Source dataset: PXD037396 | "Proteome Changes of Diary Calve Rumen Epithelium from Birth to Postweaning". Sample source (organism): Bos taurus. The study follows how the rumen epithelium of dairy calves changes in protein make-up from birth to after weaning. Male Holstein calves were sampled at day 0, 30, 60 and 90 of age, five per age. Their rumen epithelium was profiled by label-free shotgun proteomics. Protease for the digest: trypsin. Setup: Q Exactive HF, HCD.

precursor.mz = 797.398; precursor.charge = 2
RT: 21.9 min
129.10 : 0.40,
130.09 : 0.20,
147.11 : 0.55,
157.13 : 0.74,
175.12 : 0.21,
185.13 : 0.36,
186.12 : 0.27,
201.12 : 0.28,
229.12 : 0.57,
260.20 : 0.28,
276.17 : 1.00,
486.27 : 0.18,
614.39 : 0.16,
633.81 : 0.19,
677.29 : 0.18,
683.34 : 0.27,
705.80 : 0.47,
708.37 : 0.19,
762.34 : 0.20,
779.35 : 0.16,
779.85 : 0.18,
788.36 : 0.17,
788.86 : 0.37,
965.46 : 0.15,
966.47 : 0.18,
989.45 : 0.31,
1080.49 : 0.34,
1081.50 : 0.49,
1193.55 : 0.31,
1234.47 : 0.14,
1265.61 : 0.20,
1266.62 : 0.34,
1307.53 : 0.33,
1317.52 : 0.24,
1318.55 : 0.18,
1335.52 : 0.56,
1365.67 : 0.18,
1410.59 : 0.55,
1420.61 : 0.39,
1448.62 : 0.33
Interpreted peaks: y1 +R 175.12; y2 +T 276.17; y6 708.37; y8 +Q(deam)E 966.47; y9 +D 1081.50; y11 +GK 1266.62; y11++ 633.81; y12 +V 1365.67; y12++ 683.34; b2 +VE 229.12; a2 201.12
Peptide candidates:
1) VEVGKDQ(deam)EFAVDTR: strong, 95%
Chemical formula: C68H108N18O26 | Calculated monoisotopic mass: 1592.7682 Da | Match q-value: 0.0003 | Protein match: Filamin B (FLNB, E1BKX7) | Organism: Bos taurus | Residues whose order the peaks leave open: V1-E2, G4-K5, Q7-E8, F9-D12